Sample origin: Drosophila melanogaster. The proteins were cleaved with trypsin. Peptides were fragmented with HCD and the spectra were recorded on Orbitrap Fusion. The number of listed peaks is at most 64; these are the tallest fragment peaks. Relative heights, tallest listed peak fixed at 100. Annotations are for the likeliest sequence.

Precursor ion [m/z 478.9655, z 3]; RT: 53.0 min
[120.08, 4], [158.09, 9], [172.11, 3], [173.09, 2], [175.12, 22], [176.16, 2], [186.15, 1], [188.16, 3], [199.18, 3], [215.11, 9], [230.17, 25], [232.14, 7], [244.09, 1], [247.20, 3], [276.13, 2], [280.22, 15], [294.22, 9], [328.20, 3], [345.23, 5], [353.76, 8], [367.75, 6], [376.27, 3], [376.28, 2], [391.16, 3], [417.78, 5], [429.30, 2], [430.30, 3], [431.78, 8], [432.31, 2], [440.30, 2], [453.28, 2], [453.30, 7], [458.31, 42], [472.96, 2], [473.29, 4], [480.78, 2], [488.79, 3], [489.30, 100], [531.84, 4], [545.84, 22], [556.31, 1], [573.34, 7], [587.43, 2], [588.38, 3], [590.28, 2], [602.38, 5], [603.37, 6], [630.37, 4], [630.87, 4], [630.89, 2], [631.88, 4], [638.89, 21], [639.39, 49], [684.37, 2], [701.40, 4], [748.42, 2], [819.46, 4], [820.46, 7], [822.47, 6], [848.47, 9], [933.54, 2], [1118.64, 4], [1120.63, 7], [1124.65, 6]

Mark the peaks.
y1+ (175.12), y2+ (232.14), y3+ (345.23), y4+ (458.31), y5+ (573.34), y6+ (701.40), y7+ (848.47), b1+ (587.43), b1++ (294.22), b2++ (367.75), b3++ (431.78), b4++ (489.30), b5++ (545.84), b6++ (602.38), b7++ (630.89), y1-NH3+ (158.09), y2-NH3+ (215.11), y3-NH3+ (328.20), y4-H2O+ (440.30), y5-NH3+ (556.31), y6-NH3+ (684.37), b4-NH3++ (480.78), prec-H2O+++ (472.96), prec-NH3+++ (473.29), int(QD) (244.09), int(FQ) (276.13), int(FQD) (391.16), imm. F (120.08), intact tag (230.17)

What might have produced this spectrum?
- (tmt)-K(tmt)FQDLIGR, probability 99%

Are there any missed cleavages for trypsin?
Yes; the enzyme missed 1, after K1.

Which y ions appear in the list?
y1, y2, y3, y4, y5, y6 and y7.

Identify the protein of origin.
Glutamate synthase [NADH] (Glts, M9NFH8), residues 1258 to 1265; the same sequence is also encoded elsewhere (other genes: 1).

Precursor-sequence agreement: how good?
The calculated m/z is 478.9660, so the error is -0.9 ppm.